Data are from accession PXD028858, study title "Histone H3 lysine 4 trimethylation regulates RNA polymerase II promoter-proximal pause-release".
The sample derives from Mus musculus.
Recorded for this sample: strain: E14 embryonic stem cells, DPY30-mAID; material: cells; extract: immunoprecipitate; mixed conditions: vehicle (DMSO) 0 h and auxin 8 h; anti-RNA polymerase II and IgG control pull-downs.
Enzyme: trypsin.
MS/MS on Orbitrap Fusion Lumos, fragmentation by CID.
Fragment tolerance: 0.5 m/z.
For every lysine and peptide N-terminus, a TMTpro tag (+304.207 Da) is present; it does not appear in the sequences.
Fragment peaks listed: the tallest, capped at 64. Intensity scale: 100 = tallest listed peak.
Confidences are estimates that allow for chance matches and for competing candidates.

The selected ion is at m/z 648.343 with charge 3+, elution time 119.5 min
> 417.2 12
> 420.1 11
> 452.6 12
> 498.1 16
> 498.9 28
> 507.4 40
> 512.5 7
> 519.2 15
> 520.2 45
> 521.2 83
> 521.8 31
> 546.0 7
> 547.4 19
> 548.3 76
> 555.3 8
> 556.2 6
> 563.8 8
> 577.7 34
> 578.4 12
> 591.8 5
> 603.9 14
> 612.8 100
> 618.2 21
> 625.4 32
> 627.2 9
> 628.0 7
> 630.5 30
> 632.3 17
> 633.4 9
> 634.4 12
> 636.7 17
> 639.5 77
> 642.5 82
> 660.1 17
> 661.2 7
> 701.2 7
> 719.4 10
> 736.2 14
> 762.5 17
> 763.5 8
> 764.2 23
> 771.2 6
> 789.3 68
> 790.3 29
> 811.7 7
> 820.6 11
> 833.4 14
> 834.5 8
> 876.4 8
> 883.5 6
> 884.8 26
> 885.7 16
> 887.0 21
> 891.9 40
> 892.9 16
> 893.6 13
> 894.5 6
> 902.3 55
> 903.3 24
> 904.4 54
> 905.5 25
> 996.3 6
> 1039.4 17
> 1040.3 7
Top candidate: DVLSNAHIQ[+0.9840]NELER
Match confidence: highly likely, 90%
Other contenders: DVLSNAHIQN[+0.9840]ELER (less likely, 5%)
The fragments leave the site open.
Modifications: deamidation on Q9; Molecular formula: C76[13C]7H136N22[15N]2O29; Calculated mass: 1942.0081 Da; Bonds covered: 13 of 13; Protein match: DNA-directed RNA polymerase II subunit RPB1 (Polr2a, P08775); Neutral mass: 1942.007 Da; Order not shown by the fragments: none
Peaks accounted for for the first candidate: 417.2 = y(3), 420.1 = b(1), 519.2 = b(2), 520.2 = y(8)++, 521.2 = b(7)++, 546.0 = y(4), 577.7 = b(8)++, 612.8 = y(10)++, 632.3 = b(3), 633.4 = b(3) isotope, 660.1 = y(5), 661.2 = y(5) isotope, 701.2 = b(4)-H2O, 719.4 = b(4), 762.5 = y(13)++, 771.2 = y(6)-H2O, 789.3 = y(6), 790.3 = y(6) isotope, 820.6 = b(12)++, 833.4 = b(5), 834.5 = b(5) isotope, 884.8 = b(13)++, 902.3 = y(7), 903.3 = y(7) isotope, 904.4 = b(6), 905.5 = b(6) isotope, 1039.4 = y(8), 1040.3 = y(8) isotope